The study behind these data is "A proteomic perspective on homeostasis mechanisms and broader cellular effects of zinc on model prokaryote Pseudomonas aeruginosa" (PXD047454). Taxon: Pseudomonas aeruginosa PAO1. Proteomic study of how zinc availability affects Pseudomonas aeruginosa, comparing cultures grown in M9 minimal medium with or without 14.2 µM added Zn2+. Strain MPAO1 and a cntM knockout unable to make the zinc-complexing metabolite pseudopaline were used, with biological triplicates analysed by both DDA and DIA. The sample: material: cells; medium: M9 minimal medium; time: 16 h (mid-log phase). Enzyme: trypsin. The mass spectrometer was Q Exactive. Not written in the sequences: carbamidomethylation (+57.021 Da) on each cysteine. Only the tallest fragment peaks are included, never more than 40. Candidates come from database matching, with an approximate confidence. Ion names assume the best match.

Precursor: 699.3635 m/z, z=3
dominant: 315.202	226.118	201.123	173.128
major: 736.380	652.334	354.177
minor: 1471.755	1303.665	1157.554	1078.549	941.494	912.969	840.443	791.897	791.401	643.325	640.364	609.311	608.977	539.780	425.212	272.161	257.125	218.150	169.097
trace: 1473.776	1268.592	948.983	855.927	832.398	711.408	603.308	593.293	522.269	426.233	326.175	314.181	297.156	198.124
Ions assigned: a2 at 173.128, y3 at 315.202, b2 at 201.123, int PQ at 226.118, int PQQ at 354.177, y14++ at 736.380, y12++ at 652.334, y15-NH3++ at 791.897, y6 at 640.364, y17++ at 912.969, y9 at 941.494, y14 at 1471.755, y12 at 1303.665, b3 at 272.161, int APQQ at 425.212, y17+++ 13C at 609.311, int AP at 169.097, y15-H2O++ at 791.401, y10 at 1078.549, y17+++ at 608.977, y8 at 840.443, y10++ at 539.780, y2 at 218.150, int QQ at 257.125, y12-H2O++ at 643.325, int APQ at 297.156, y4-H2O at 426.233, int PQ-CO at 198.124, y16-NH3++ at 855.927, y7 at 711.408, int PQQPA at 522.269
Top candidate: TVAPQQPAPQHTEAPVEPAK (prob. 0.99)
Modified residues: none | Chemical formula: C92H146N26O30 | Calculated monoisotopic mass: 2095.0698 Da | Explained intensity: 91% | Precursor neutral mass: 2095.069 Da